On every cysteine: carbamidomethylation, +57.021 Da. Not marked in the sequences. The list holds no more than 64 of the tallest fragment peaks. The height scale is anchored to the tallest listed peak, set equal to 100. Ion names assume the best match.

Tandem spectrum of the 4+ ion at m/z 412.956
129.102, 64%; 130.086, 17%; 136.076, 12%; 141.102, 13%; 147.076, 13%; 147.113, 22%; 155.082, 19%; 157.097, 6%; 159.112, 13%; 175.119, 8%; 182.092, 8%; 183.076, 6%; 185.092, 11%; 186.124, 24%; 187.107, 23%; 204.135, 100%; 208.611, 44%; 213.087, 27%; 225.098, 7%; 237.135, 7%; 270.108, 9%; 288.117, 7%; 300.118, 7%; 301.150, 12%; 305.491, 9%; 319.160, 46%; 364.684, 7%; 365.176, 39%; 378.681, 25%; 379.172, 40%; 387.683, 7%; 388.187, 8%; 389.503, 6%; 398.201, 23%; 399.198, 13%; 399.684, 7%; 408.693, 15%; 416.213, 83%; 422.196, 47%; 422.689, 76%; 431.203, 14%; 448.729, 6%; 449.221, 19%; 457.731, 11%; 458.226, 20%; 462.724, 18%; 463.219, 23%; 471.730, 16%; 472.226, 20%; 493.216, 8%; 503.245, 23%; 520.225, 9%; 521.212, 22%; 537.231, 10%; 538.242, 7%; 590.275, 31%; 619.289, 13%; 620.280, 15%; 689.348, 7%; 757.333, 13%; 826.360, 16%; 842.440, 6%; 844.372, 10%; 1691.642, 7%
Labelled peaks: 204.135 y2; 416.213 y4; 422.689 b8-NH3++; 129.102 y1-H2O; 422.196 b8-H2O++; 319.160 y3; 208.611 y4++; 379.172 b7-NH3++; 590.275 y6; 213.087 PD internal; 378.681 b7-H2O++; 186.124 y2-H2O; 503.245 y5; 187.107 y2-NH3; 398.201 y4-H2O; 147.113 y1; 521.212 b5-NH3; 472.226 b9-NH3++; 130.086 y1-NH3; 471.730 b9-H2O++; 408.693 precursor-NH3++++; 620.280 b6-NH3; 431.203 b8++; 619.289 b6-H2O; 757.333 b7-NH3; 301.150 y3-H2O; 185.092 SP internal; 844.372 b8-NH3; 520.225 b5-H2O; 270.108 b3-NH3; 182.092 b2-H2O; 689.348 y7; 387.683 b7++; 300.118 SPD internal; 237.135 HV internal; 225.098 HS internal; 538.242 b5; 157.097 SP-CO internal; 183.076 b2-NH3
Candidate: QASNHVHSVVSSPDGK (prob. 0.99)
Cleavages seen: 10 of 15
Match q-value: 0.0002
Measured neutral mass: 1647.795 Da

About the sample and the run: Cleaved with trypsin. The instrument in this experiment was Q Exactive; ions were fragmented by HCD.